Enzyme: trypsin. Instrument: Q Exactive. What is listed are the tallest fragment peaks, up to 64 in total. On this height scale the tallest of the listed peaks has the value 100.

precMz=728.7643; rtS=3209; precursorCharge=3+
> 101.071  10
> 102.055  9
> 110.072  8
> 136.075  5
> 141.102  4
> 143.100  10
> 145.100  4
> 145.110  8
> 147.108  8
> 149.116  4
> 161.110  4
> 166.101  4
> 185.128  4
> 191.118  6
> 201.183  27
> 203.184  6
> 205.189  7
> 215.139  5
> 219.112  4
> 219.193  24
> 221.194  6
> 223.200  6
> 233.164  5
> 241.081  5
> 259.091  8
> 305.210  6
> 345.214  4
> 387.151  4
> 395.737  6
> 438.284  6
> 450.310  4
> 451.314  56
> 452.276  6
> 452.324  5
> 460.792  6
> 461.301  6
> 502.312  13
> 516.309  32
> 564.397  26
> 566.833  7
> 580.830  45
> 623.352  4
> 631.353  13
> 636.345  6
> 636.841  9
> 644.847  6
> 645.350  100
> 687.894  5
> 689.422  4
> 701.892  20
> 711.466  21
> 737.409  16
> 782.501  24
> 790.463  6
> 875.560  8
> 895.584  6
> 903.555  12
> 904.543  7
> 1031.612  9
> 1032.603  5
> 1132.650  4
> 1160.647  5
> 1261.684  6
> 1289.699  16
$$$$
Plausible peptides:
- (+304.21)-K(+42.01)VESLQEEIAFLK(+304.21) [65%]
Measured neutral mass: 2183.271 Da
Labelled peaks:
mz,ion
451.314,y1
564.397,y2
711.466,y3
782.501,y4
895.584,y5
790.463,b4
395.737,b4^2+
903.555,b5
452.276,b5^2+
1031.612,b6
516.309,b6^2+
1160.647,b7
580.830,b7^2+
1289.699,b8
645.350,b8^2+
701.892,b9^2+
737.409,b10^2+
636.345,b8-H2O^2+
636.841,b8-NH3^2+
1132.650,a7
185.128,IA internal
191.118,AF-CO internal
219.112,AF internal
241.081,EE-H2O internal
259.091,EE internal
387.151,QEE internal
101.071,Q immonium
102.055,E immonium